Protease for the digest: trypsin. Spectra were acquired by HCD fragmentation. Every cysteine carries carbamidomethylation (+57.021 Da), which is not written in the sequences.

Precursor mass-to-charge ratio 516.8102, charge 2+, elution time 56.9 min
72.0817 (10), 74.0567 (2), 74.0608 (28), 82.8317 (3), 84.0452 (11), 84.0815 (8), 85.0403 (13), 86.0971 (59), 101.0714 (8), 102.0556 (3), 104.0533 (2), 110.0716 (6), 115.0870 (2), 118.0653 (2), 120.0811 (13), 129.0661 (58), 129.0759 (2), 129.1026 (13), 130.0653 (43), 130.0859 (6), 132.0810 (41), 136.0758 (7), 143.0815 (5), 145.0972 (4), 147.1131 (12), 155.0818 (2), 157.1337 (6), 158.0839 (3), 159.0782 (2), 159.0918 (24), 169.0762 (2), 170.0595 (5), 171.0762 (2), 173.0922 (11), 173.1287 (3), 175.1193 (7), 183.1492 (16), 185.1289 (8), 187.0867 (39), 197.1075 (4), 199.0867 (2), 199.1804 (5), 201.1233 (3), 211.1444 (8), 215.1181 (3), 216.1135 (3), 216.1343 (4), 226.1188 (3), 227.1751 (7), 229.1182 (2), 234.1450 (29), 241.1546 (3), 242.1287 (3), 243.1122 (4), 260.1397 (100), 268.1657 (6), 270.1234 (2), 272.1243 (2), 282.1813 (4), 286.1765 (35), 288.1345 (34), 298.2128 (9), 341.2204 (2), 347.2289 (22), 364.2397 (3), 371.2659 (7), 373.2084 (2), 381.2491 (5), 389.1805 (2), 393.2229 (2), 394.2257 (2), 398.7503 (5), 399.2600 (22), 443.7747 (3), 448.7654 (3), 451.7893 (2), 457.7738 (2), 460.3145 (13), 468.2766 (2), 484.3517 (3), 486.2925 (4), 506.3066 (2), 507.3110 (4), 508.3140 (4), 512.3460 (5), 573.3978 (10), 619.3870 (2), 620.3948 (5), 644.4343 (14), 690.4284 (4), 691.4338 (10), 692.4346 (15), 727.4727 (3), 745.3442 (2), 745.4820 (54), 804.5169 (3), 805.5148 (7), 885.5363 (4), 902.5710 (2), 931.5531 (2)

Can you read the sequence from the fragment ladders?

From precursor m/z 516.8102 and charge 2+, the neutral mass comes to 1031.606 Da.

y series, read from the C-terminus, starting from water plus a proton (19.018):
y1 147.1131: +128.0953 = K
y2 234.1450: +87.0319 = S
y3 347.2289: +113.0839 = L/I
y4 460.3145: +113.0856 = L/I
y5 573.3978: +113.0833 = L/I
y6 644.4343: +71.0365 = A
y7 745.4820: +101.0477 = T
y8 931.5531: +186.0711 = W
Step from the last y ion to MH+: 101.06 = T

b ladder, starting at 1.007 for a proton, read from the N-terminus:
b2 288.1345: +287.1272 = maybe M + R, or T + W; order not shown
b3 389.1805: +101.0460 = T

The peptide that matches is TWTALLLSK, with a calculated mass of 1031.602 Da. The ladders do not distinguish L from I.

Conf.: 99%
Ions assigned: 74.0608 -> a1, 84.0815 -> imm. K-NH3, 86.0971 -> imm. L/I, 129.1026 -> y1-H2O, 130.0859 -> y1-NH3, 145.0972 -> internal-TA-CO, 147.1131 -> y1, 155.0818 -> internal-TA-H2O, 157.1337 -> internal-AL-CO, 159.0918 -> imm. W, 173.0922 -> internal-TA, 173.1287 -> internal-LS-CO, 185.1289 -> internal-AL, 199.1804 -> internal-LL-CO, 201.1233 -> internal-LS, 216.1343 -> y2-H2O, 227.1751 -> internal-LL, 234.1450 -> y2, 260.1397 -> a2, 268.1657 -> internal-TAL-H2O, 270.1234 -> b2-H2O, 286.1765 -> internal-TAL, 288.1345 -> b2, 298.2128 -> internal-ALL, 347.2289 -> y3, 364.2397 -> y7-H2O 2+, 389.1805 -> b3, 399.2600 -> internal-TALL, 457.7738 -> y8-NH3 2+, 460.3145 -> y4, 573.3978 -> y5, 644.4343 -> y6, 727.4727 -> y7-H2O, 745.4820 -> y7, 931.5531 -> y8